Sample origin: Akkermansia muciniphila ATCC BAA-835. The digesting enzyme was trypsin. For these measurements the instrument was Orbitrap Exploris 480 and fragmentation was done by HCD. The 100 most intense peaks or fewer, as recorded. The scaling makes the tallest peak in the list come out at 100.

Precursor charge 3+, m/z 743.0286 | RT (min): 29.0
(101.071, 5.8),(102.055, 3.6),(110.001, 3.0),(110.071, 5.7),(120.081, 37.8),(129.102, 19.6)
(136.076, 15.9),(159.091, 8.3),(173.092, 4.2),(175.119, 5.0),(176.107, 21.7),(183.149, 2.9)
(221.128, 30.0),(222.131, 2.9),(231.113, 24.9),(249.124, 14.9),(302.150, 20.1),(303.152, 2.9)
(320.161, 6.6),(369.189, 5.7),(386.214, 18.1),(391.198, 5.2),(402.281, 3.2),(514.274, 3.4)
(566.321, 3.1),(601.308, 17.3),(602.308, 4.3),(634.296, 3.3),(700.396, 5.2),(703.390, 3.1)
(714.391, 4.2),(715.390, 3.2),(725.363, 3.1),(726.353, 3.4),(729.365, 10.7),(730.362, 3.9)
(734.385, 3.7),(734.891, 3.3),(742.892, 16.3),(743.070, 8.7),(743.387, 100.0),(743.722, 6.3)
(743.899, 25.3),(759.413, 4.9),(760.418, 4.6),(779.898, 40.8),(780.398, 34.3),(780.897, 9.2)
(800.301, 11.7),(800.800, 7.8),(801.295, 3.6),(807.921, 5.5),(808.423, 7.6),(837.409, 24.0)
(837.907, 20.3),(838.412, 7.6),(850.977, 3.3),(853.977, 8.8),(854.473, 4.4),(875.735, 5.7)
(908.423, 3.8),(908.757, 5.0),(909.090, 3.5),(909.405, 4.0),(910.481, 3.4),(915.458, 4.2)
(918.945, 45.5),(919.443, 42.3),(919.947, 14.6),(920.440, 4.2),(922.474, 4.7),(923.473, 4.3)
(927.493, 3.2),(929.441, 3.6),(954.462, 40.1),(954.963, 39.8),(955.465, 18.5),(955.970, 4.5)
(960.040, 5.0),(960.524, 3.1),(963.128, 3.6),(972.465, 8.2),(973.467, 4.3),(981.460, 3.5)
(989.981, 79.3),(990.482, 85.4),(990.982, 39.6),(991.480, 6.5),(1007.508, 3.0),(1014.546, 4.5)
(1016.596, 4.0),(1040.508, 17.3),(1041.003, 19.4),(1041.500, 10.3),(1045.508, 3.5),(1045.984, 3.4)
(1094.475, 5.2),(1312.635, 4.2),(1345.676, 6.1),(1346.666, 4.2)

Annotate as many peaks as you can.
101.07,immonium Q
120.08,immonium F
136.08,immonium Y
159.09,immonium W
173.09,int. TA
175.12,y1
221.13,a2
222.13,a2+i
231.11,b2-H2O
249.12,b2
302.15,b3-H2O
303.15,b3-H2O+i
320.16,b3
369.19,y4-NH3
386.21,y4
391.20,b4
514.27,y5
601.31,y6
602.31,y6+i
729.37,y7
730.36,y7+i
779.90,y14^2
780.40,y14^2+i
780.90,y14^2+2i
837.41,y15^2
837.91,y15^2+i
838.41,y15^2+2i
918.95,y16^2
919.44,y16^2+i
919.95,y16^2+2i
920.44,y16^2+3i
954.46,y17^2
954.96,y17^2+i
955.47,y17^2+2i
955.97,y17^2+3i
972.47,y9
973.47,y9+i
981.46,y18-NH3^2
989.98,y18^2
990.48,y18^2+i
990.98,y18^2+2i
991.48,y18^2+3i
1040.51,y19^2
1041.00,y19^2+i
1041.50,y19^2+2i
1312.64,b12
1345.68,y12

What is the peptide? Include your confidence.
FTAAYDGRPYLGWQSQPGGR, near certain, 99%

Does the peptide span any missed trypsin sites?
No missed sites.

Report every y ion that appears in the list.
y1, y4, y5, y6, y7, y9, y12, y14, y15, y16, y17, y18 and y19.

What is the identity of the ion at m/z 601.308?
Identity of m/z 601.308: y6 - the last 6 residues (SQPGGR), charge 1+.

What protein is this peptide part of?
tRNA pseudouridine synthase A (truA, B2UNB6), residues 6 to 25.